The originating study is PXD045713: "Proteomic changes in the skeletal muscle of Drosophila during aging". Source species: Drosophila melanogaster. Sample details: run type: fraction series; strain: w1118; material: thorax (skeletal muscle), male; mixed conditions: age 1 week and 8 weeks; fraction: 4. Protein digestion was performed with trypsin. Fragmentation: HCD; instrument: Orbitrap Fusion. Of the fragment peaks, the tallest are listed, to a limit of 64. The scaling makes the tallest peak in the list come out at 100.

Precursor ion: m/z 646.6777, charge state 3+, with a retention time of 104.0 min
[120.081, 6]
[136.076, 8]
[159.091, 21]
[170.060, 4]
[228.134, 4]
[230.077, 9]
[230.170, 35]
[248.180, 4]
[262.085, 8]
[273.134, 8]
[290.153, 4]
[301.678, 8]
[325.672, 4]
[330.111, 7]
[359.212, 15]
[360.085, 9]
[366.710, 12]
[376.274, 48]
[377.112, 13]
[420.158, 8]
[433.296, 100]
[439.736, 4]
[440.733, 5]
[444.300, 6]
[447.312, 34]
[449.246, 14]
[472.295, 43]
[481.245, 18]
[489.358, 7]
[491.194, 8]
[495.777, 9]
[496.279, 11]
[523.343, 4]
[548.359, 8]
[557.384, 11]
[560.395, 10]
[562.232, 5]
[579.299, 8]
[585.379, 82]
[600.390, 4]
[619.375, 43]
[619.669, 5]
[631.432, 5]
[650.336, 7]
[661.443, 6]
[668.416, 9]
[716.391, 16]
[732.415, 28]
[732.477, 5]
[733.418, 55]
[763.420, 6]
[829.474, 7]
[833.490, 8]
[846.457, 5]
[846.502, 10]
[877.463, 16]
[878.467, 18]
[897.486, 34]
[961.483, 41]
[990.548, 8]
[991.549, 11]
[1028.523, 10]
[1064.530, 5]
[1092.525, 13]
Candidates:
1. (+229.16)-ELIM(+15.99)NDMLNWGK(+229.16), firm
PTMs: a TMT 6/10/11-plex tag on the N-terminus, oxidation on M4 and a TMT 6/10/11-plex tag on K12
Calculated mass: 1937.0156 Da
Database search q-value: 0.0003
Neutral mass: 1937.011 Da
Order taken from the database: none
Marked peaks:
[120.081, 6] "?"
[136.076, 8] "?"
[159.091, 21] "imm(W)"
[170.060, 4] "?"
[228.134, 4] "LN internal"
[230.077, 9] "ND internal"
[230.170, 35] "whole tag"
[248.180, 4] "?"
[262.085, 8] "M(+15.99)N internal"
[273.134, 8] "?"
[290.153, 4] "?"
[301.678, 8] "y_3-17(2+)"
[325.672, 4] "?"
[330.111, 7] "?"
[359.212, 15] "b_1"
[360.085, 9] "?"
[366.710, 12] "?"
[376.274, 48] "y_1"
[377.112, 13] "M(+15.99)ND internal"
[420.158, 8] "?"
[433.296, 100] "y_2"
[439.736, 4] "?"
[440.733, 5] "?"
[444.300, 6] "a_2"
[447.312, 34] "?"
[449.246, 14] "?"
[472.295, 43] "b_2"
[481.245, 18] "?"
[489.358, 7] "?"
[491.194, 8] "?"
[495.777, 9] "?"
[496.279, 11] "?"
[523.343, 4] "?"
[548.359, 8] "?"
[557.384, 11] "a_3"
[560.395, 10] "?"
[562.232, 5] "?"
[579.299, 8] "?"
[585.379, 82] "b_3"
[600.390, 4] "?"
[619.375, 43] "y_3"
[619.669, 5] "?"
[631.432, 5] "?"
[650.336, 7] "?"
[661.443, 6] "?"
[668.416, 9] "b_4-64"
[716.391, 16] "y_4-17"
[732.415, 28] "b_4"
[732.477, 5] "?"
[733.418, 55] "y_4"
[763.420, 6] "?"
[829.474, 7] "y_5-17"
[833.490, 8] "?"
[846.457, 5] "b_5"
[846.502, 10] "y_5"
[877.463, 16] "?"
[878.467, 18] "?"
[897.486, 34] "b_6-64"
[961.483, 41] "b_6"
[990.548, 8] "?"
[991.549, 11] "?"
[1028.523, 10] "b_7-64"
[1064.530, 5] "a_7"
[1092.525, 13] "b_7"